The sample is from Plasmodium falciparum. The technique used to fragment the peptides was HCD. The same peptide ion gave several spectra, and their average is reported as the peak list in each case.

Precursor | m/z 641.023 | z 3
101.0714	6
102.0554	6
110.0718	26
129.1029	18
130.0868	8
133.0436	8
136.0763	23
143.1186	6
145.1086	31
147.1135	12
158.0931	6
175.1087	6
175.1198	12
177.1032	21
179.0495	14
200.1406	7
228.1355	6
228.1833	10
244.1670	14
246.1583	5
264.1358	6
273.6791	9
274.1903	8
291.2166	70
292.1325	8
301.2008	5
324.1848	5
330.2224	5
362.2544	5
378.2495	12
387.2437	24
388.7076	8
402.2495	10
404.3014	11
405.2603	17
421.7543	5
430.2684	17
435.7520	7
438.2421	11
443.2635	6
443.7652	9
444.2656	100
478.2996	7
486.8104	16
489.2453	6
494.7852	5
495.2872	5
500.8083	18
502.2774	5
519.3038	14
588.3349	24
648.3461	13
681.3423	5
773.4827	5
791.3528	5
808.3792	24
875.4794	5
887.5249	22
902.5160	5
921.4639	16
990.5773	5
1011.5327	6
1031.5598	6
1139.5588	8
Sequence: [+144.1021]-K[+144.1021]EINNILC[+57.0215]ENNK[+144.1021]
Posterior probability: 0.99
Formula: C73[13C]9H141N22[15N]3O25S
Matched intensity: 51%
Stretches of unproven order: K1-E2
Labelled peaks: 291.2166 is y1, 405.2603 is y2, 519.3038 is y3, 648.3461 is y4, 808.3792 is y5, 921.4639 is y6, 273.6791 is b2 2+, 330.2224 is b3 2+, 773.4827 is b4, 387.2437 is b4 2+, 887.5249 is b5, 444.2656 is b5 2+, 500.8083 is b6 2+, 274.1903 is y1-NH3, 502.2774 is y3-NH3, 791.3528 is y5-NH3, 435.7520 is b5-NH3 2+, 200.1406 is internal-IN-CO, 228.1355 is internal-IN, 102.0554 is E immonium, 133.0436 is C(cam) immonium, 145.1086 is whole tag